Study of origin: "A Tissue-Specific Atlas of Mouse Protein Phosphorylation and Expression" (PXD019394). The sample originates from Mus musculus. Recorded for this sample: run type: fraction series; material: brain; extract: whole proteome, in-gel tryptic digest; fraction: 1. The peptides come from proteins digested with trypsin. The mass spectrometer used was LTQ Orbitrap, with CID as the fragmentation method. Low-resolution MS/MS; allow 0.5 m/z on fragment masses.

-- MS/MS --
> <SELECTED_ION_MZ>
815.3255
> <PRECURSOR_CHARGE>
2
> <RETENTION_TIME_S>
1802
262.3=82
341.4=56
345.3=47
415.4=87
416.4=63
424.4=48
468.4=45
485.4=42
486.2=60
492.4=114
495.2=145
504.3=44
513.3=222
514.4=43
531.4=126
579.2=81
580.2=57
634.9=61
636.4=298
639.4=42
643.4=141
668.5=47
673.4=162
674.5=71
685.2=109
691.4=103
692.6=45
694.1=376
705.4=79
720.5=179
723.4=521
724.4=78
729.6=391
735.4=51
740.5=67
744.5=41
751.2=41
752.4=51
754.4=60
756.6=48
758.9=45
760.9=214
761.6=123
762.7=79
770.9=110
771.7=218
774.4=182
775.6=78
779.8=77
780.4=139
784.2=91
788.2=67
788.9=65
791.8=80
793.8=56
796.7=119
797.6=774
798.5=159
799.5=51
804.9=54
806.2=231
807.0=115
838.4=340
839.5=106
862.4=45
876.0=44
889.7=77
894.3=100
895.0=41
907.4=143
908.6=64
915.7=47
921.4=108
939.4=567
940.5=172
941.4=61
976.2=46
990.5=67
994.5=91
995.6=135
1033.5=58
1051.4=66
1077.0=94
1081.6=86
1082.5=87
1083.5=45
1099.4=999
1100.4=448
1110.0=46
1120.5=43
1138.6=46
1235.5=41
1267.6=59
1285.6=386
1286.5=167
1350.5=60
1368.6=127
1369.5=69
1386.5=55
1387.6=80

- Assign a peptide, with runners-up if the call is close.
  ATATWC(cam)TDSGSDDSR
Reliability: 99%

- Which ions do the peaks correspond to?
  y2	262.3
b4	345.3
y4	492.4
b5-H2O	513.3
b5-H2O iso1	514.4
b5	531.4
y5	579.2
y6	636.4
y11^2	643.4
b6-H2O	673.4
b6-H2O iso1	674.5
b6	691.4
b6 iso1	692.6
y12^2	694.1
y7-H2O	705.4
y13-H2O^2	720.5
y7	723.4
y7 iso1	724.4
y13^2	729.6
y14-H2O^2	770.9
b7-H2O	774.4
parent-H2O^2	806.2
y8	838.4
y8 iso1	839.5
b8	907.4
b8 iso1	908.6
y9-H2O	921.4
y9	939.4
y9 iso1	940.5
b9	994.5
b10-H2O	1033.5
b10	1051.4
y10-NH3	1082.5
y10-NH3 iso1	1083.5
y10	1099.4
y10 iso1	1100.4
b11-H2O	1120.5
b11	1138.6
b12-H2O	1235.5
y11-H2O	1267.6
y11	1285.6
y11 iso1	1286.5
b13-H2O	1350.5
b13	1368.6

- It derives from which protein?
  WD repeat and FYVE domain-containing protein 3 (Wdfy3, Q6VNB8), residues 3300 to 3314.

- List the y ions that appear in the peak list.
  y2, y4, y5, y6, y7, y8, y9, y10, y11, y12 and y13.

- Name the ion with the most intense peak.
  Ion y10 is the peak at m/z 1099.4: the last 10 residues (CTDSGSDDSR), charge 1+.

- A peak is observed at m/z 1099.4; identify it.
  m/z 1099.4 corresponds to y10, i.e. the last 10 residues (CTDSGSDDSR), charge 1+.